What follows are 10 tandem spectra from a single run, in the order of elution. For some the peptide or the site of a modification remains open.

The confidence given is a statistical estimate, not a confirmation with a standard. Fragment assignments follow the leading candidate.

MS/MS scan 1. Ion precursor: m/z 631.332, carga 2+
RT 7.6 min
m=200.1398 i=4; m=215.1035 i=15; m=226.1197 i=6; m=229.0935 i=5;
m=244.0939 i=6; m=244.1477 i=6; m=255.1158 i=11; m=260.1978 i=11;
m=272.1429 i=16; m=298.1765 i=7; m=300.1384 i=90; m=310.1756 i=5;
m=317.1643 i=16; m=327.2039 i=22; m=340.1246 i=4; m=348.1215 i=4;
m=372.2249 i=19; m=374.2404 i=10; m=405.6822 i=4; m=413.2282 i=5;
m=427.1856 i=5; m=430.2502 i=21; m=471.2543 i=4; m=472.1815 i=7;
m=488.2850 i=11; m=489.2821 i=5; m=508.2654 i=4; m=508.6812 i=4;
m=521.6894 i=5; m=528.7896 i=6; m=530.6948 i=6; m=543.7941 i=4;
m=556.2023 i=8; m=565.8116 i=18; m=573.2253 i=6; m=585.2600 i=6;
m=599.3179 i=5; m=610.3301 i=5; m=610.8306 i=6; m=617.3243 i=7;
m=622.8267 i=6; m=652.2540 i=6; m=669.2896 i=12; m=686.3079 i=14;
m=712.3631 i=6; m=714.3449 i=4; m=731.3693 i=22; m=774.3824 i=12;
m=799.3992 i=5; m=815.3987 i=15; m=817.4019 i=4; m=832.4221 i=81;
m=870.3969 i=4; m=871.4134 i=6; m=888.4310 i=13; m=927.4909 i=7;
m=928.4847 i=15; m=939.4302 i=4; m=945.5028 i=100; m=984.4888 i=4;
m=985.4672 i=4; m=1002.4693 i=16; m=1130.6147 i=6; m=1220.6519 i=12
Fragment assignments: 229.0935 = int(NN) | 244.0939 = int(NE) | 260.1978 = y2+ | 300.1384 = b2-NH3+ | 317.1643 = b2+ | 374.2404 = y3+ | 413.2282 = b3-NH3+ | 430.2502 = b3+ | 471.2543 = y4-NH3+ | 472.1815 = int(NENN) | 488.2850 = y4+ | 565.8116 = y9++ | 599.3179 = y5-H2O+ | 617.3243 = y5+ | 622.8267 = precursor-NH3++ | 714.3449 = y6-NH3+ | 731.3693 = y6+ | 774.3824 = b6+ | 815.3987 = y7-NH3+ | 832.4221 = y7+ | 888.4310 = b7+ | 927.4909 = y8-H2O+ | 928.4847 = y8-NH3+ | 945.5028 = y8+ | 1002.4693 = b8+ | 1130.6147 = y9+
Rank 1: MK(+57.02)LTNENNIK (likely, 70%)

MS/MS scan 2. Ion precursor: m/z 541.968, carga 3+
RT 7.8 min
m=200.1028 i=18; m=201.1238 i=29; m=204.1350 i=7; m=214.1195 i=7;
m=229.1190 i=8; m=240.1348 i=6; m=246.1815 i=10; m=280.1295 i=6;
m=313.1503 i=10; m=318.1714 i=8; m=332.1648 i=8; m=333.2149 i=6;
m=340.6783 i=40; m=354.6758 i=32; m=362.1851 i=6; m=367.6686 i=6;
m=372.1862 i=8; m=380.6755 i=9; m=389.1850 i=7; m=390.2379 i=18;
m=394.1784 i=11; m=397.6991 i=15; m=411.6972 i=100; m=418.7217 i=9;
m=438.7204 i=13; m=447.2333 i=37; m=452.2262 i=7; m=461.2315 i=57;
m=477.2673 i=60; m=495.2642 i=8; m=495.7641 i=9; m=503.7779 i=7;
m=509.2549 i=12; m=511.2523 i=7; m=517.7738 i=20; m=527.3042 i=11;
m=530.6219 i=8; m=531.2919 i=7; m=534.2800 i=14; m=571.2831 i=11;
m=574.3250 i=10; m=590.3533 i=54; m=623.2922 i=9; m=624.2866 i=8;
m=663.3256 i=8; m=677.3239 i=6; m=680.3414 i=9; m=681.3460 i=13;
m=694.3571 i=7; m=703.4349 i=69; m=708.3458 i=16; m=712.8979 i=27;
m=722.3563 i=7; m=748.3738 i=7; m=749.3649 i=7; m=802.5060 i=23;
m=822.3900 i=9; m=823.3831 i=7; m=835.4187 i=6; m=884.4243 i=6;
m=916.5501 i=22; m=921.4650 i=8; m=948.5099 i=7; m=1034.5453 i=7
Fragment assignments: 200.1028 = b2+ | 201.1238 = int(LS) | 214.1195 = int(NV) | 246.1815 = y2+ | 333.2149 = y3+ | 354.6758 = b6++ | 372.1862 = int(K(+57.02)GE) | 390.2379 = y4+ | 411.6972 = b7++ | 452.2262 = b8-H2O++ | 461.2315 = b8++ | 477.2673 = y5+ | 509.2549 = b9-NH3++ | 517.7738 = b9++ | 527.3042 = y10++ | 571.2831 = b5+ | 590.3533 = y6+ | 681.3460 = b13-NH3++ | 703.4349 = y7+ | 708.3458 = b6+ | 712.8979 = y13++ | 802.5060 = y8+ | 822.3900 = b7+ | 916.5501 = y9+ | 921.4650 = b8+ | 1034.5453 = b9+
Rank 1: AQK(+57.02)GEHNVLLSGSVK (toss-up, 55%); alternatively AQKGE(+57.02)HNVLLSGSVK (long shot, 20%)
The site of the modification is ambiguous.

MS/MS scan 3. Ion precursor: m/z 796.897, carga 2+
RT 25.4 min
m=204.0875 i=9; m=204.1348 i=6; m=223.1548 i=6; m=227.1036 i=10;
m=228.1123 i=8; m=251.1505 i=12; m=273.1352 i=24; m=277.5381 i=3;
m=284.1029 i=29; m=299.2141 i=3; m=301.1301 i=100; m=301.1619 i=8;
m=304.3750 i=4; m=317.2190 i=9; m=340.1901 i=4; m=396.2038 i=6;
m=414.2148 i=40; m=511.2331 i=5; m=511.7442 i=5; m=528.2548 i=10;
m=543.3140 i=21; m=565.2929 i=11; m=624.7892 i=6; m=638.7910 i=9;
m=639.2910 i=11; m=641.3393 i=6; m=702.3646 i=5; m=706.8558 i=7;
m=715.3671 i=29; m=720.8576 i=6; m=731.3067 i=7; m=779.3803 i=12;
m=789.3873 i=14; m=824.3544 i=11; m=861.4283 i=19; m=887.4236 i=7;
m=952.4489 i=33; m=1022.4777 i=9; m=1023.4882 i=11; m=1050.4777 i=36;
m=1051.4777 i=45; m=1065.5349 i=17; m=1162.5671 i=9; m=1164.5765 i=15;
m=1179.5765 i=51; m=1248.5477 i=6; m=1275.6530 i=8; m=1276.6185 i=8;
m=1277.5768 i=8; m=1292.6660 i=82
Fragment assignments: 204.1348 = y2+ | 223.1548 = int(HL-CO) | 251.1505 = int(HL) | 273.1352 = a2+ | 301.1301 = b2+ | 317.2190 = y3+ | 396.2038 = b3-H2O+ | 414.2148 = b3+ | 511.2331 = b4-NH3+ | 528.2548 = b4+ | 565.2929 = y5+ | 638.7910 = b10++ | 639.2910 = b10++ M+1 | 641.3393 = b5+ | 702.3646 = y6+ | 706.8558 = y12-NH3++ | 715.3671 = y12++ | 789.3873 = y7+ | 952.4489 = y8+ | 1065.5349 = y9+ | 1162.5671 = y10-NH3+ | 1179.5765 = y10+ | 1275.6530 = y11-NH3+ | 1292.6660 = y11+
Rank 1: YHLNIYSHPELGK + a sodium ion in place of a proton (+21.982 Da) (site open) (very likely, 90%)

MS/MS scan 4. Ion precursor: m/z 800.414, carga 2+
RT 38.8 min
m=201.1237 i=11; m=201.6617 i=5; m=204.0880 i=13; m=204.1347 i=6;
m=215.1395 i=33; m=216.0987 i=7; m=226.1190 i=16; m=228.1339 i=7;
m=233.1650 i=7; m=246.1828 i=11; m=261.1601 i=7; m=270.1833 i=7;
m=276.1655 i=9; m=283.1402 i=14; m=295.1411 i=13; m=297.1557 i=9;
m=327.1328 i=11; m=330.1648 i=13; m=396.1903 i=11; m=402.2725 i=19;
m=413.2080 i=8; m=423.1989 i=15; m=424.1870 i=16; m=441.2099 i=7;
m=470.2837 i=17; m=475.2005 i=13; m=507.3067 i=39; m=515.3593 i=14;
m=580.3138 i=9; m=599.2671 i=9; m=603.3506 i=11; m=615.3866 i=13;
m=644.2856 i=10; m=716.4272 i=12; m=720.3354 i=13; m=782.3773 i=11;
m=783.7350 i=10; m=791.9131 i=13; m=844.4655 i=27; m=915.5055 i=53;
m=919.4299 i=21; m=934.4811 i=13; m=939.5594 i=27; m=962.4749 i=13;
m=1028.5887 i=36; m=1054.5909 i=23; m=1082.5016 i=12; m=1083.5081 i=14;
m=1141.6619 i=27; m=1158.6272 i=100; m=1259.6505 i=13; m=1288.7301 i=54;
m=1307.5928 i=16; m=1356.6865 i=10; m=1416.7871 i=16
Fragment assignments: 226.1190 = b3+ | 246.1828 = y2+ | 270.1833 = int(LGV) | 283.1402 = int(PAN) | 402.2725 = y4+ | 423.1989 = b5-H2O+ | 424.1870 = b5-NH3+ | 441.2099 = b5+ | 515.3593 = y5+ | 1158.6272 = y11+ | 1259.6505 = y12+ | 1356.6865 = y13-NH3+
Rank 1: GPANTPDSAC(+57.02)LLGVVK with an M+1 precursor (very likely, 85%)
Molecular formula: C68H115N19O23S; Calculated monoisotopic mass: 1597.8134 Da; Intensity explained: 26%; Bonds covered: 6 of 15

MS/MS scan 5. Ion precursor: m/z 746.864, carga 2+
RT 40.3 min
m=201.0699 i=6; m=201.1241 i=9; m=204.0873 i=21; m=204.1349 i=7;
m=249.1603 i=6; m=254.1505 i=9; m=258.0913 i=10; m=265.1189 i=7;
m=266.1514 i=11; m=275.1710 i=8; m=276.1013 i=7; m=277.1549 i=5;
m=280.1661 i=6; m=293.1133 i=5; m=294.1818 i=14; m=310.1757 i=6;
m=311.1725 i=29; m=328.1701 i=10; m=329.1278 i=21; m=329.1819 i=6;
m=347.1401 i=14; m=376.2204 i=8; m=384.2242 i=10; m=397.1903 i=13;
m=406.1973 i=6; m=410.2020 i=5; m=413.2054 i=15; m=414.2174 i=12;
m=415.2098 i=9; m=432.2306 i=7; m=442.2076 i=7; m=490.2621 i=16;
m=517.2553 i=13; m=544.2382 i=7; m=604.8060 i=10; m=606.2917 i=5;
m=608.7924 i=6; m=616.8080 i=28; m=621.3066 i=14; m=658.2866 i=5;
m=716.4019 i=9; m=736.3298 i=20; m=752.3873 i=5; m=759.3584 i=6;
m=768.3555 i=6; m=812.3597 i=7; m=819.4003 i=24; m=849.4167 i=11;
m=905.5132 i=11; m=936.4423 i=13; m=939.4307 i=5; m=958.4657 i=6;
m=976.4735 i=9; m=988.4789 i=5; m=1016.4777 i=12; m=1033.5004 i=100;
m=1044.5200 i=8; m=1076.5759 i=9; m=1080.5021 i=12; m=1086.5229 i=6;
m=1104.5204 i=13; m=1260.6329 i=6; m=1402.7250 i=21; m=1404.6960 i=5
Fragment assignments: none
Rank 1: unknown

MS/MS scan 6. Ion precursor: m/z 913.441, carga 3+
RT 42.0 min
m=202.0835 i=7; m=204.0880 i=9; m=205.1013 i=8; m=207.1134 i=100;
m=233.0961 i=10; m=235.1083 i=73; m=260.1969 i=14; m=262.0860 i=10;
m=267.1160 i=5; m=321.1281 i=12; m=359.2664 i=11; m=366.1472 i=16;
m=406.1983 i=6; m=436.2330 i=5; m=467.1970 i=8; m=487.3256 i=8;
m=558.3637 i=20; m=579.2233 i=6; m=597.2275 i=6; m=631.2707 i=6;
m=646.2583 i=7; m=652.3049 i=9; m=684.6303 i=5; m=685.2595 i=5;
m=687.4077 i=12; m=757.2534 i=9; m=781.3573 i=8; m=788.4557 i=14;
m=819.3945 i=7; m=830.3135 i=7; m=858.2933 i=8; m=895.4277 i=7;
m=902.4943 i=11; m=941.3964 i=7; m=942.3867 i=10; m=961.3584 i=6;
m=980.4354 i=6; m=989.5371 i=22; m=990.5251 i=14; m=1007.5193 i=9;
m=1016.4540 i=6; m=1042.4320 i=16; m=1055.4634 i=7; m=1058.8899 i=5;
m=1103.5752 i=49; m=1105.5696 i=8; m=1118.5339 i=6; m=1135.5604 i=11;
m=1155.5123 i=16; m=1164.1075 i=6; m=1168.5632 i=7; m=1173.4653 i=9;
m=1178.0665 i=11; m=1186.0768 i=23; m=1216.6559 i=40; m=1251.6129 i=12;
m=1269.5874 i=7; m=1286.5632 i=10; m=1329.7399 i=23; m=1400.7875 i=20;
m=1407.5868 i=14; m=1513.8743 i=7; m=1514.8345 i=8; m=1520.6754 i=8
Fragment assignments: 202.0835 = int(NS) | 205.1013 = int(MT-CO) | 207.1134 = a2+ | 233.0961 = int(MT) | 235.1083 = b2+ | 260.1969 = y2+ | 262.0860 = int(TC(+57.02)) | 359.2664 = y3+ | 366.1472 = b3+ | 467.1970 = b4+ | 487.3256 = y4+ | 558.3637 = y5+ | 687.4077 = y6+ | 788.4557 = y7+ | 902.4943 = y8+ | 989.5371 = y9+ | 1016.4540 = b19-H2O++ | 1103.5752 = y10+ | 1135.5604 = y21++ | 1186.0768 = y22++ | 1216.6559 = y11+ | 1251.6129 = y23++ | 1329.7399 = y12+ | 1400.7875 = y13+ | 1407.5868 = b13+ | 1513.8743 = y14+ | 1520.6754 = b14+
Rank 1: AYMTC(+57.02)ESEGGHLAIINSNTEAQVLK with an M+2 precursor (near certain, 99%)
Molecular formula: C115H186N32O41S2; Calculated monoisotopic mass: 2735.2895 Da; Intensity explained: 65%; Bonds covered: 16 of 24

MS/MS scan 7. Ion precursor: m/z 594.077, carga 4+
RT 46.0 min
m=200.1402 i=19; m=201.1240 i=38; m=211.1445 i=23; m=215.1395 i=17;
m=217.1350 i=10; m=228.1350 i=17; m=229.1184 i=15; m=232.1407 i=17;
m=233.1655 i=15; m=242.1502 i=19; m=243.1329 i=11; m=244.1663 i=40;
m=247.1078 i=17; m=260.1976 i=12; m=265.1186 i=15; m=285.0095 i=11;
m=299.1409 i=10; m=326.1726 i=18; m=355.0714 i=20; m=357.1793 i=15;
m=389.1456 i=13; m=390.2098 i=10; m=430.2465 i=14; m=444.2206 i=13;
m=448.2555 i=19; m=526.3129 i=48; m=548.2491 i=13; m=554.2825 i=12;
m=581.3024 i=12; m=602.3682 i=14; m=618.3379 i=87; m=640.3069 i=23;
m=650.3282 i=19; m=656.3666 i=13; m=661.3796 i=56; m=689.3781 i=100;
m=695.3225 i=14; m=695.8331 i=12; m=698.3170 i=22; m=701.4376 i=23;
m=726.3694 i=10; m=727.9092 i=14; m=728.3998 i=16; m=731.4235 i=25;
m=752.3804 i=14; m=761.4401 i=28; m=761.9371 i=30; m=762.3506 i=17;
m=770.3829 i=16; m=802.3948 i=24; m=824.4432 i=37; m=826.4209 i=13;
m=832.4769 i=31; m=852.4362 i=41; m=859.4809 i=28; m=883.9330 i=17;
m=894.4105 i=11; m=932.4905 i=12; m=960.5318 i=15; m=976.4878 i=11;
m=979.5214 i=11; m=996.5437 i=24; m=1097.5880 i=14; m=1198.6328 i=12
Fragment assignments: 430.2465 = y7++ | 526.3129 = b5+ | 618.3379 = y5+ | 656.3666 = y11++ | 661.3796 = a6+ | 689.3781 = b6+ | 731.4235 = y6+ | 761.4401 = y13++ | 761.9371 = y13++ M+1 | 824.4432 = a7+ | 852.4362 = b7+ | 859.4809 = y7+ | 979.5214 = y8-NH3+ | 996.5437 = y8+ | 1097.5880 = y9+ | 1198.6328 = y10+
Rank 1: RLQAGYYPLLTTHQIPFAQR (near certain, 99%)
Molecular formula: C110H169N31O28; Calculated monoisotopic mass: 2372.2753 Da; Intensity explained: 42%; Bonds covered: 10 of 19; Cleavage: one end was not made by the enzyme

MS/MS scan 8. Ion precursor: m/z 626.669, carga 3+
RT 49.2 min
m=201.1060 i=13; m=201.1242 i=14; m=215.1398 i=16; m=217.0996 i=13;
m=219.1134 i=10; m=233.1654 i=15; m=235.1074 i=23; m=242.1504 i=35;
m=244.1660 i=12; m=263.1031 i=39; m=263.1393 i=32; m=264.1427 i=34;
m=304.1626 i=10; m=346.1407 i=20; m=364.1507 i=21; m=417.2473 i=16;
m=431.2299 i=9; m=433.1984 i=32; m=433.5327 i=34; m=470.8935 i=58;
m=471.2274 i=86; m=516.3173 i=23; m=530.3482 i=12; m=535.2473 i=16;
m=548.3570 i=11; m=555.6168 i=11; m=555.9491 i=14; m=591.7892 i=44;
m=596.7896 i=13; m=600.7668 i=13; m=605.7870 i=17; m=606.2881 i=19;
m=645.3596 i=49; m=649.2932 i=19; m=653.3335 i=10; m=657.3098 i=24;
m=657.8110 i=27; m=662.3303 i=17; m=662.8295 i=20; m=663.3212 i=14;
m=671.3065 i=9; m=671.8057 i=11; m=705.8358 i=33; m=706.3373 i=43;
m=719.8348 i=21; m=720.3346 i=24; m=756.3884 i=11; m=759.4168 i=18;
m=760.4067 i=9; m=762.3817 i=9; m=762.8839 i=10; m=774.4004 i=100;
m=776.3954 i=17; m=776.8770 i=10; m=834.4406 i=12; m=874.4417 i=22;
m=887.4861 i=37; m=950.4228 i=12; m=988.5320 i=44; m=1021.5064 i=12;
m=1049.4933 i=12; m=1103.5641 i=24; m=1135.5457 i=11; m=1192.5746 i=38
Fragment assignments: 242.1504 = b3+ | 530.3482 = y4+ | 596.7896 = y10++ | 645.3596 = y5+ | 653.3335 = y11++ | 760.4067 = y6+ | 762.3817 = y13++ | 762.8839 = y13++ M+1 | 874.4417 = y7+ | 1021.5064 = y8+ | 1135.5457 = y9+ | 1192.5746 = y10+
Rank 1: ALGIAFIGNFNN(+0.98)DQVKR (toss-up, 55%); alternatively ALGIAFIGNFN(+0.98)NDQVKR (toss-up, 40%)
The site of the modification is ambiguous.

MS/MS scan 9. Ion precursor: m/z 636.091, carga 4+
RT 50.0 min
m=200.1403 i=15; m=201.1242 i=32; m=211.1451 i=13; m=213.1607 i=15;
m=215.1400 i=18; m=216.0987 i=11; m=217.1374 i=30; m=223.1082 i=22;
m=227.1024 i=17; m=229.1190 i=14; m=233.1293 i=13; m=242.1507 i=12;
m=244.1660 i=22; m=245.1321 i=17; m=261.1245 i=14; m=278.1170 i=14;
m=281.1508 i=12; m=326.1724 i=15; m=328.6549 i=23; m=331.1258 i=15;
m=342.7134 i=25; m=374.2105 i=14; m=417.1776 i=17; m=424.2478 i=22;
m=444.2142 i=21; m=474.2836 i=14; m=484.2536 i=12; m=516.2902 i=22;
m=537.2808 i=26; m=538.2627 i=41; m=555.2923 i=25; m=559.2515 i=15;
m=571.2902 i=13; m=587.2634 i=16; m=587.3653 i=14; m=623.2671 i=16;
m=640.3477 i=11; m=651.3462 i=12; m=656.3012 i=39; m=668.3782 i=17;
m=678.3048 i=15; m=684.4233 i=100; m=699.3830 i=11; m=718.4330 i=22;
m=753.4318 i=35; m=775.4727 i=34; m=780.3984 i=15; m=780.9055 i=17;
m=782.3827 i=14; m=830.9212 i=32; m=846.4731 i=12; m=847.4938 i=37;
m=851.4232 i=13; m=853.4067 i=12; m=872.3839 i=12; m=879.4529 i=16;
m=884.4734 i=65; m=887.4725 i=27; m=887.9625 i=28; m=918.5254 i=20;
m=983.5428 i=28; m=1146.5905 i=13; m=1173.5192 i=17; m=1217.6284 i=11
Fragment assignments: 242.1507 = b2+ | 484.2536 = b4+ | 537.2808 = b5-H2O+ | 538.2627 = b5-NH3+ | 555.2923 = b5+ | 571.2902 = y4+ | 651.3462 = b6-NH3+ | 668.3782 = b6+ | 699.3830 = y5+ | 780.3984 = y13++ | 780.9055 = y13++ M+1 | 830.9212 = y14++ | 887.4725 = y15++ | 1146.5905 = y9+ | 1217.6284 = y10+
Rank 1: QLQNAIVLTNDLAGDKFKYNFK with an M+1 precursor (likely, 80%); alternatively QLQNAIVLTN(+0.98)DLAGDKFKYNFK (long shot, 5%)
A deamidated peptide is hard to tell from a heavier isotope of the unmodified one.

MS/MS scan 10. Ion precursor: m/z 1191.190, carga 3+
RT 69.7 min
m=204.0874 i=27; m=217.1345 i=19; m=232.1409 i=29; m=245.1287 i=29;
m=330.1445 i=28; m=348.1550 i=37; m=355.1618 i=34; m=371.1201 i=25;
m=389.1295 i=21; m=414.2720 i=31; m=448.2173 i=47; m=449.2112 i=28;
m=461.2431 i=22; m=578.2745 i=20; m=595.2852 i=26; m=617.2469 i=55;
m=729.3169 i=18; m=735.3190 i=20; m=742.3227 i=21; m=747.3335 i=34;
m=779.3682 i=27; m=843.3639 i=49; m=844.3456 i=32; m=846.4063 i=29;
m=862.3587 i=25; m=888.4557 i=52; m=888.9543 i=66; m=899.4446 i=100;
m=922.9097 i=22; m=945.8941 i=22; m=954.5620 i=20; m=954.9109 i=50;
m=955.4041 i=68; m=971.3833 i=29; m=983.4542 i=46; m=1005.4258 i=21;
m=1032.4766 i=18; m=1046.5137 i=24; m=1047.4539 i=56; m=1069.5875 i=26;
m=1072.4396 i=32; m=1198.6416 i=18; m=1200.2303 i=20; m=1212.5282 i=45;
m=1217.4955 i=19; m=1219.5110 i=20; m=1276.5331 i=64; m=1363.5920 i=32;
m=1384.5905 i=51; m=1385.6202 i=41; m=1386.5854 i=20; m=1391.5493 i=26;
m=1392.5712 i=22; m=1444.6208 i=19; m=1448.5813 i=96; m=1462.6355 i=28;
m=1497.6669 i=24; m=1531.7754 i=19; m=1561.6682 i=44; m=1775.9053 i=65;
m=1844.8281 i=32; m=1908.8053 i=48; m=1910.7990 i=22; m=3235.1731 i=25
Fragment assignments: 232.1409 = y2+ | 330.1445 = int(PSY-H2O) | 348.1550 = int(PSY) | 355.1618 = int(PEQ) | 371.1201 = b4-H2O+ | 389.1295 = b4+ | 448.2173 = y4+ | 461.2431 = int(PSYL) | 595.2852 = y5+ | 617.2469 = b6+ | 742.3227 = y6+ | 747.3335 = int(PEQTYQ) | 779.3682 = y7-CH4SO+ | 843.3639 = y7+ | 922.9097 = y18-CH4SO++ | 945.8941 = y18-H2O++ | 954.9109 = y18++ | 955.4041 = y18++ M+1 | 971.3833 = b9+ | 983.4542 = y9-CH4SO+ | 1005.4258 = y19++ | 1047.4539 = y9+ | 1072.4396 = b10+ | 1212.5282 = y12-CH4SO+ | 1217.4955 = b11-H2O+ | 1219.5110 = y11+ | 1276.5331 = y12+ | 1363.5920 = b12+ | 1391.5493 = y13+ | 1444.6208 = b13-H2O+ | 1448.5813 = y14+ | 1462.6355 = b13+ | 1497.6669 = y15-CH4SO+ | 1561.6682 = y15+ | 1908.8053 = y18+
Rank 1: N(+0.98)GTDLDPEQTYQVVTPSYLGDGGDGFTM(+15.99)FSEGR with an M+1 precursor (very likely, 90%)
Molecular formula: C153H224N38O59S; Calculated monoisotopic mass: 3569.5417 Da; Intensity explained: 58%; Bonds covered: 19 of 32

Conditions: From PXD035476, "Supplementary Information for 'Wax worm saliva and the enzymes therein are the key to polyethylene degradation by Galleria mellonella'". Material from Galleria mellonella was analysed. The study asks whether wax worm (Galleria mellonella larva) saliva and its enzymes oxidize and depolymerize polyethylene. Saliva proteins were profiled by shotgun proteomics, and fractions from size exclusion and ion exchange chromatography were analysed to narrow down candidate oxidases. The sample: material: saliva; time: larva; medium: beeswax. The peptides come from proteins digested with trypsin. Analysis was carried out on Q Exactive HF.